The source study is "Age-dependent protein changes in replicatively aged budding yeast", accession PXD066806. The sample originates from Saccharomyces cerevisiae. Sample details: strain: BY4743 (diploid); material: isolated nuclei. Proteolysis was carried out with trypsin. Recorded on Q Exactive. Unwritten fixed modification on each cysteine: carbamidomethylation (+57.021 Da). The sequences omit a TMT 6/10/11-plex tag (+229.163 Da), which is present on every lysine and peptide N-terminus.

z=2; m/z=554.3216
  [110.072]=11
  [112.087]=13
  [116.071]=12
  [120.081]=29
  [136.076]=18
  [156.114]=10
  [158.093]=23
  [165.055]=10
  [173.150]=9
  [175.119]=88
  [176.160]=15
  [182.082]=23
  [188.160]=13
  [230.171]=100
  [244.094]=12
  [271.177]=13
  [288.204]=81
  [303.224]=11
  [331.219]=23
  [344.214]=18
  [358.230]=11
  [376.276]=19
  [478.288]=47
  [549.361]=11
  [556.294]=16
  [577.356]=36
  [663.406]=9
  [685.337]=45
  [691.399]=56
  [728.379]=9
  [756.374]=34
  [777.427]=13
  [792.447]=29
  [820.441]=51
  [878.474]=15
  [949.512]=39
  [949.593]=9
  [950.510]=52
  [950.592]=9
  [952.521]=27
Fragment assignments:
y1 175.119
y2 288.204
y6 777.427
b1 331.219
b2 478.288
b3 577.356
b4 691.399
b5 820.441
y1-NH3 158.093
y2-NH3 271.177
a1 303.224
a3 549.361
a4 663.406
a5 792.447
NE internal 244.094
imm(R-NH3) 112.087
imm(F) 120.081
cleaved tag 230.171
Match: TFVNEIR - 99%
PTMs: only the fixed ones
Molecular formula: C47[13C]4H83N12[15N]O14
Calculated mass: 1106.6287 Da
Mass error: -0.0 ppm
Share of listed intensity explained: 60%
Bonds covered: 6 of 6
Species: Saccharomyces cerevisiae
Measured neutral mass: 1106.629 Da
Residues the ladder does not order: none